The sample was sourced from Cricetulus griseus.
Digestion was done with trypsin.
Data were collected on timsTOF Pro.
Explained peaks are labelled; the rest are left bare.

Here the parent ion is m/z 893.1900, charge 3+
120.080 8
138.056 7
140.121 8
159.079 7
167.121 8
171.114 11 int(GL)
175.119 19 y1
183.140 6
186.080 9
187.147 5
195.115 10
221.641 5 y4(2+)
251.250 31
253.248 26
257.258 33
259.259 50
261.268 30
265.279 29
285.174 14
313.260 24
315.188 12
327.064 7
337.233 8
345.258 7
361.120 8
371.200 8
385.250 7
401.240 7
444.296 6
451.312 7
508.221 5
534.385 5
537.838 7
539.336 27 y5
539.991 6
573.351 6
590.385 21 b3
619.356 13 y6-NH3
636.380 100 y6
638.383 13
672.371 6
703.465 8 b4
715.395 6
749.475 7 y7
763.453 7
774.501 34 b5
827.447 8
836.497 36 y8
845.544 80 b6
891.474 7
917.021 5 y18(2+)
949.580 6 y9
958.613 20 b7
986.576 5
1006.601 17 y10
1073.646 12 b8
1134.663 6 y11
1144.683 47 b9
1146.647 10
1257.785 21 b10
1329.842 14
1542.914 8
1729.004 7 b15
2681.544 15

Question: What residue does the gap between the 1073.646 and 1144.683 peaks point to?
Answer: Observed 71.037, residue mass 71.037, matched to alanine (A).

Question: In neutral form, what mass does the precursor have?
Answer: First m/z − 1.00728, then × 3: 2676.548 Da.

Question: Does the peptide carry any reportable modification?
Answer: Modified: yes (a TMTpro tag on the N-terminus).

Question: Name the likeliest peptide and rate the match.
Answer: (+304.21)-LATLAALDALAQSQGLSLPPPAVR
ID confidence: 99%

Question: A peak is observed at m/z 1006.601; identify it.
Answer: The peak at m/z 1006.601 comes from y10, that is, the last 10 residues (GLSLPPPAVR), charge 1+.

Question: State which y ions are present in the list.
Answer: y1, y4, y5, y6, y7, y8, y9, y10, y11 and y18.

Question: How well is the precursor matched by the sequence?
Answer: By calculation the m/z is 893.1906, which means an error of -0.6 ppm.